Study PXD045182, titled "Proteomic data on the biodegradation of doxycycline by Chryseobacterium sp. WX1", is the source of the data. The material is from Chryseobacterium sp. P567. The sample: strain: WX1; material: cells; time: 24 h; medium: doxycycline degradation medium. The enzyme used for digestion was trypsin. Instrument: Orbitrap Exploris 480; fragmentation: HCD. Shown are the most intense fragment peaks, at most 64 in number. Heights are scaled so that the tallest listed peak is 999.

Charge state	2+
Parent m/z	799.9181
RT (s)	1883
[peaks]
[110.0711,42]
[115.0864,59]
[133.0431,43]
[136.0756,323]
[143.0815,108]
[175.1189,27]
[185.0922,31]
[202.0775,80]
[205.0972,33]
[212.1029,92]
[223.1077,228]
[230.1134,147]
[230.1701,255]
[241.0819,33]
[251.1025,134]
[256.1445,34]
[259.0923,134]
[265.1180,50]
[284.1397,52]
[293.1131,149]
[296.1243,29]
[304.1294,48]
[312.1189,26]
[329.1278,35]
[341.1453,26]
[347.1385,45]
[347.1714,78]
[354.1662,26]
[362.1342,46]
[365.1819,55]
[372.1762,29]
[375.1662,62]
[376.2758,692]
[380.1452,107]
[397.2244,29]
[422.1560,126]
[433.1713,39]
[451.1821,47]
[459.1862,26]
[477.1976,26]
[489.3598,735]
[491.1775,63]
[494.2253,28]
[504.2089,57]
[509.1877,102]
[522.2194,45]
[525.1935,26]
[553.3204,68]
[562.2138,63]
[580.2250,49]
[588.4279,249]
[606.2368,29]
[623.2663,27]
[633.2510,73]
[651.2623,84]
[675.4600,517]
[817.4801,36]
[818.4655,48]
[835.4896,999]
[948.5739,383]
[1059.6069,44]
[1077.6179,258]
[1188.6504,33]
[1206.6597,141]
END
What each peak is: 115.0864 [a2], 133.0431 [immonium C(cam)], 136.0756 [immonium Y], 143.0815 [b2], 212.1029 [b3-H2O], 223.1077 [int. SY-CO], 230.1134 [b3], 230.1701 [whole tag], 241.0819 [int. EE-H2O], 251.1025 [int. SY], 259.0923 [int. EE], 265.1180 [int. YE-CO], 293.1131 [int. YE], 329.1278 [int. C[+57.0215]SV-H2O], 347.1385 [int. C[+57.0215]SV], 354.1662 [int. EEI-H2O], 362.1342 [int. SYE-H2O], 372.1762 [int. EEI], 375.1662 [b4-H2O], 376.2758 [y1], 380.1452 [int. SYE], 422.1560 [int. YEE], 451.1821 [int. ASYE], 489.3598 [y2], 494.2253 [a5], 504.2089 [b5-H2O], 509.1877 [int. SYEE], 522.2194 [b5], 588.4279 [y3], 623.2663 [a6], 633.2510 [b6-H2O], 651.2623 [b6], 675.4600 [y4], 817.4801 [y5-H2O], 818.4655 [y5-NH3], 835.4896 [y5], 948.5739 [y6], 1059.6069 [y7-H2O], 1077.6179 [y7], 1188.6504 [y8-H2O], 1206.6597 [y8]
Best hit: AASYEEIC[+57.0215]SVIK[+229.1629] 0.99
Modified residues: carbamidomethylation on C8 and a TMT 6/10/11-plex tag on K12
Molecular formula: C67[13C]4H116N15[15N]O23S
Calculated monoisotopic mass: 1597.8224 Da
Neutral mass: 1597.822 Da
Order not fixed by the main ion series: none